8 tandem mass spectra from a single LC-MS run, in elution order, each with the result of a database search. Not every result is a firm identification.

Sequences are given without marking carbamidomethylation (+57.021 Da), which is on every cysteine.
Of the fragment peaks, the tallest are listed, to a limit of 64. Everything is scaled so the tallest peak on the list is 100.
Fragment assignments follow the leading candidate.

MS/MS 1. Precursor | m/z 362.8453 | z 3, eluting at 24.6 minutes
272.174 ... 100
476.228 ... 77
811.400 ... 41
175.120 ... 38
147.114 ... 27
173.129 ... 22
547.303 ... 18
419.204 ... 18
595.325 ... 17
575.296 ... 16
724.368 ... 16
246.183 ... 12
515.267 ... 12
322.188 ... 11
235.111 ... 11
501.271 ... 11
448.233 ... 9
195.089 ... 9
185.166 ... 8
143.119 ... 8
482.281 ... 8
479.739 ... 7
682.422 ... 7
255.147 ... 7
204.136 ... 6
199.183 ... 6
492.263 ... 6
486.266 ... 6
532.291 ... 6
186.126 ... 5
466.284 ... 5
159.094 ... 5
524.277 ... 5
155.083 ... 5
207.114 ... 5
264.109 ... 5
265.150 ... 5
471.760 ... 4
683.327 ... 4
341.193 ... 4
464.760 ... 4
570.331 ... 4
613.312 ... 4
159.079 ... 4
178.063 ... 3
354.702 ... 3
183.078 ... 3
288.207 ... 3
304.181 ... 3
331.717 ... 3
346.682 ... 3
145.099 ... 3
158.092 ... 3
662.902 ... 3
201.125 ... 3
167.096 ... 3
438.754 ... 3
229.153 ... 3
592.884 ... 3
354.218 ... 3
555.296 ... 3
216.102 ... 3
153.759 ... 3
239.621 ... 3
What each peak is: y6+ = 811.400 | y1+ = 175.120 | y4+ = 595.325 | y5+ = 724.368 | y7++ = 479.739 | y3+ = 466.284 | y1-NH3+ = 158.092
Top hit: GAFSEEYKR
Reliability: confident, 98%
Alternative assignments: none close
Molecular formula: C48H71N13O16 | Monoisotopic mass: 1085.5142 Da | Protein: 2',3'-cyclic-nucleotide 3'-phosphodiesterase (CNP, P09543) | Protein's organism: Homo sapiens

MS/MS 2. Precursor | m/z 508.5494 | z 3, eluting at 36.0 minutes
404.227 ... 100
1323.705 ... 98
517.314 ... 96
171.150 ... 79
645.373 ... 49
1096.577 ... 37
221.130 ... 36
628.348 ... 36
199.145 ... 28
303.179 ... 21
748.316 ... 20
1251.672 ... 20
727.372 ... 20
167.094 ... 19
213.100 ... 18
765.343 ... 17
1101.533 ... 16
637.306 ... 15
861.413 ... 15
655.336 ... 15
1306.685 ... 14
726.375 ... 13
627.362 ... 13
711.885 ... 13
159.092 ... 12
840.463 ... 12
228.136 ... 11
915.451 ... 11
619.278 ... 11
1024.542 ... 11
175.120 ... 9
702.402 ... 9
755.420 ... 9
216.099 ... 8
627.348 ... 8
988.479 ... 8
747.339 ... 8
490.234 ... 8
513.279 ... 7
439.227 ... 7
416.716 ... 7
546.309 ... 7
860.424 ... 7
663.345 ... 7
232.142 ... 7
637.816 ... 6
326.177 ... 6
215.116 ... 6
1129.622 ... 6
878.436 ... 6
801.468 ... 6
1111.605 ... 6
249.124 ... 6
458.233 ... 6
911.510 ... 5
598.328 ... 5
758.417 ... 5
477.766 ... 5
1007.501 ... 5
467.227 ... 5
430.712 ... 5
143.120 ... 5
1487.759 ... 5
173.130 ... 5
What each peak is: nothing assigned
Top hit: no peptide assigned

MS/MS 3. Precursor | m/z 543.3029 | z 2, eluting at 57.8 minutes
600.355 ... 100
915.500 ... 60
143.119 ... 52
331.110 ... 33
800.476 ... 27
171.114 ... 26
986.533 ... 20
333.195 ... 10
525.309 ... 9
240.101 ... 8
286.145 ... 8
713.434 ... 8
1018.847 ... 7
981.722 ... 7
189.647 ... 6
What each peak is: y5+ = 600.355 | y8+ = 915.500 | a2+ = 143.119 | y7+ = 800.476 | b2+ = 171.114 | y9+ = 986.533 | y2+ = 333.195 | b3+ = 286.145 | y6+ = 713.434
Top hit: VADSLPGLWK
Reliability: confident, 99%
Alternative assignments: none close
Molecular formula: C51H80N12O14 | Monoisotopic mass: 1084.5917 Da | Protein: Multimerin-2 (MMRN2, Q9H8L6) | Protein's organism: Homo sapiens

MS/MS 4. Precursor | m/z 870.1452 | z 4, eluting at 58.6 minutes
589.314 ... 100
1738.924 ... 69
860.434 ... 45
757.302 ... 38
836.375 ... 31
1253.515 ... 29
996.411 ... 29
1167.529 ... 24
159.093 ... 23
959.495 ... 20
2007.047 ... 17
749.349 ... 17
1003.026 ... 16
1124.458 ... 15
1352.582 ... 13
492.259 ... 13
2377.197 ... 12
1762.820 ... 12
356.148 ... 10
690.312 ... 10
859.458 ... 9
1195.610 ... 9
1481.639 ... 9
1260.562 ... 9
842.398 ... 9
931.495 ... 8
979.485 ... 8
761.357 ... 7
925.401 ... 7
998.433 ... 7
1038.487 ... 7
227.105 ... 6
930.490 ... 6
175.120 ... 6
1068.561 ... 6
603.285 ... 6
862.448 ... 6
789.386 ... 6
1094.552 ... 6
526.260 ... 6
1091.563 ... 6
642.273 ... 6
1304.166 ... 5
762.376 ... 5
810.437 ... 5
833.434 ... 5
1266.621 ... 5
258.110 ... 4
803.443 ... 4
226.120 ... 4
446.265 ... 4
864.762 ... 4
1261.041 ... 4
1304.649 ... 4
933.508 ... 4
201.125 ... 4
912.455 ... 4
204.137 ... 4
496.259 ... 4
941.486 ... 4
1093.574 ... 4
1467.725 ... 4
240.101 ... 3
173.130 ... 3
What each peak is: y5+ = 589.314 | b9+ = 860.434 | y7+ = 836.375 | y10+ = 1253.515 | y8+ = 996.411 | b10+ = 959.495 | y6+ = 749.349 | y9+ = 1124.458 | y11+ = 1352.582 | y4+ = 492.259 | y15+ = 1762.820 | int. PEE = 356.148 | b7+ = 690.312 | y12+ = 1481.639 | b9-H2O+ = 842.398 | a10+ = 931.495 | int. PE = 227.105 | y1+ = 175.120 | b8+ = 789.386 | int. EQ = 258.110 | b3-H2O+ = 226.120 | int. IS = 201.125 | b10-H2O+ = 941.486 | int. EQ-H2O = 240.101 | int. IS-CO = 173.130
Top hit: VSGISMDVAVPEETGQDPALEVEQCSCPPGYR
Reliability: fairly confident, 90%
Alternative assignments: none close
Molecular formula: C145H229N39O54S3 | Monoisotopic mass: 3476.5534 Da | Protein: Basement membrane-specific heparan sulfate proteoglycan core protein (HSPG2, P98160) | Protein's organism: Homo sapiens

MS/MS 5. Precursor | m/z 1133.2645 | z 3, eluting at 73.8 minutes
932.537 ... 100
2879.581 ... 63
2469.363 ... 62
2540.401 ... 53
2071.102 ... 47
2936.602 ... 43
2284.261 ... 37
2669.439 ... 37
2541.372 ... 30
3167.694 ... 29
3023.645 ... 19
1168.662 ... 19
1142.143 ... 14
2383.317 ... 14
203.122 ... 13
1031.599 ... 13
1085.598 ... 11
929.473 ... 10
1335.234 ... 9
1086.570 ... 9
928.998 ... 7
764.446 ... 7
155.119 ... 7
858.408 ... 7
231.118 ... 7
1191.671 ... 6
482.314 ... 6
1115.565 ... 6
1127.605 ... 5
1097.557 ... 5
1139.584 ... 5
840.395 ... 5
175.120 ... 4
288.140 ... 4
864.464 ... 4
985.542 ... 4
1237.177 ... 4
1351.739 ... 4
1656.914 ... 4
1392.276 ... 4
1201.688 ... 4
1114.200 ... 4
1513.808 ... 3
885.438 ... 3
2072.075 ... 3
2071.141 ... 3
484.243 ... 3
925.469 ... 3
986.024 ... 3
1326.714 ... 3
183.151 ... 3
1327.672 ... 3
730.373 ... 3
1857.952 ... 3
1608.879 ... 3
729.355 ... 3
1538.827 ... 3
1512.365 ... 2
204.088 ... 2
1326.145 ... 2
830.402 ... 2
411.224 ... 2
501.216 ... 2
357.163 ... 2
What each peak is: y10+ = 932.537 | y30+ = 2879.581 | y26+ = 2469.363 | y27+ = 2540.401 | y22+ = 2071.102 | y31+ = 2936.602 | y28+ = 2669.439 | y34+ = 3167.694 | y32+ = 3023.645 | y12+ = 1168.662 | y24++ = 1142.143 | a2+ = 203.122 | y11+ = 1031.599 | y23++ = 1085.598 | y28++ = 1335.234 | y20++ = 928.998 | y8+ = 764.446 | b9+ = 858.408 | b2+ = 231.118 | y25++ = 1191.671 | y4+ = 482.314 | b12+ = 1115.565 | parent-NH3+++ = 1127.605 | b9-H2O+ = 840.395 | y1+ = 175.120 | b3+ = 288.140 | y19++ = 864.464 | y21++ = 985.542 | y18+ = 1656.914 | y28-NH3++ = 1326.714 | b8+ = 729.355 | int. PLEA = 411.224 | b6-H2O+ = 501.216 | b4-H2O+ = 357.163
Top hit: VMGSSGPLEASVLVTIEASGSSAVHVPAPGGAPPIR
Reliability: confident, 99%
Alternative assignments: none close
Molecular formula: C148H245N41O48S | Monoisotopic mass: 3396.7711 Da | Protein: Basement membrane-specific heparan sulfate proteoglycan core protein (HSPG2, P98160) | Protein's organism: Homo sapiens

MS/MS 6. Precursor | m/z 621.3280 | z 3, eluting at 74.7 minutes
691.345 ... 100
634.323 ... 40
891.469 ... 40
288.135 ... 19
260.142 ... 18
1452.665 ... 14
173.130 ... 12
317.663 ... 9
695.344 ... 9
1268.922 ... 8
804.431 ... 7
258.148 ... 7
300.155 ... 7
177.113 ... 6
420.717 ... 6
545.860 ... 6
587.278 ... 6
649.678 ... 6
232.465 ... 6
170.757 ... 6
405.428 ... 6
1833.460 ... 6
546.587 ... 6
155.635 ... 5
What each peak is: y6+ = 691.345 | y5+ = 634.323 | y8+ = 891.469 | b2+ = 288.135 | a2+ = 260.142 | y5++ = 317.663 | y7+ = 804.431 | y2-NH3+ = 258.148 | int. IEG = 300.155 | b5+ = 587.278
Top hit: TWIEGLTGLSIGPDFQK
Reliability: fairly confident, 90%
Alternative assignments: none close
Molecular formula: C86H132N20O26 | Monoisotopic mass: 1860.9622 Da | Protein: Calponin-2 (CNN2, Q99439) | Protein's organism: Homo sapiens

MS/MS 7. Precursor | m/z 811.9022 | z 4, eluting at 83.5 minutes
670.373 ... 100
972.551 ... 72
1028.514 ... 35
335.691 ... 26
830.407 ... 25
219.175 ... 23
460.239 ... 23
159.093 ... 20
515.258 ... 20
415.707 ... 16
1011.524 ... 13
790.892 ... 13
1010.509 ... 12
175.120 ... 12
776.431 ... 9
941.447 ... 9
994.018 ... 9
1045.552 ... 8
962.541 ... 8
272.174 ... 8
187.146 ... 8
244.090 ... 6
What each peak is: y6+ = 670.373 | y9+ = 1028.514 | y6++ = 335.691 | y7+ = 830.407 | y4+ = 460.239 | y7++ = 415.707 | y1+ = 175.120 | y2+ = 272.174
Top hit: GFGPGYLGGFLLVLHSQTDQEPTCPLGMPR
Reliability: tentative, 60%
Alternative assignments: something else, tentative, 40%

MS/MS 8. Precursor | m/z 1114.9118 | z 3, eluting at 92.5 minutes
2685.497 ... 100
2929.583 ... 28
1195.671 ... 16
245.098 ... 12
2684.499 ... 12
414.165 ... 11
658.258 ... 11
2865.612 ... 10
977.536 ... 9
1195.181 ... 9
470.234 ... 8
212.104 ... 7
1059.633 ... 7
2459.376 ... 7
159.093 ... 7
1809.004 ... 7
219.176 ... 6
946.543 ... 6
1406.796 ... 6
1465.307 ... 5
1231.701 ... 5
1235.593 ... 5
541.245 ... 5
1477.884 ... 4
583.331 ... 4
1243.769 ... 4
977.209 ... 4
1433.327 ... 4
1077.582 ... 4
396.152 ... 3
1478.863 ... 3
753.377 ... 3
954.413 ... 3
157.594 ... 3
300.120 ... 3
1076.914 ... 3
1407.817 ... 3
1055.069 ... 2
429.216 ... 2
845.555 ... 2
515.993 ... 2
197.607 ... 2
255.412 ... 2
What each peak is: y24+ = 2685.497 | y26+ = 2929.583 | int. PM(+15.99) = 245.098 | b4+ = 414.165 | b6+ = 658.258 | y21++ = 1195.181 | y4+ = 470.234 | b2+ = 212.104 | y9+ = 1059.633 | immonium W = 159.093 | y16+ = 1809.004 | y8+ = 946.543 | y12+ = 1406.796 | y26++ = 1465.307 | b12+ = 1235.593 | int. PM(+15.99)PQA = 541.245 | y13+ = 1477.884 | y5+ = 583.331 | y11+ = 1243.769 | b4-H2O+ = 396.152 | b9+ = 954.413 | int. PSD = 300.120 | int. WIE = 429.216
Top hit: NPSDPM(+15.99)PQAPALWIETTAYALLHLLLHEGK
Reliability: fairly confident, 90%
Alternative assignments: none close
Molecular formula: C153H236N38O44S | Monoisotopic mass: 3341.7118 Da

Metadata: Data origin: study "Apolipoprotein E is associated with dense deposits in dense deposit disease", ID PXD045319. Source species: Homo sapiens. Sample details: material: laser-microdissected glomeruli (FFPE kidney biopsy); clinical group: C3 glomerulonephritis. The peptides result from digestion with trypsin.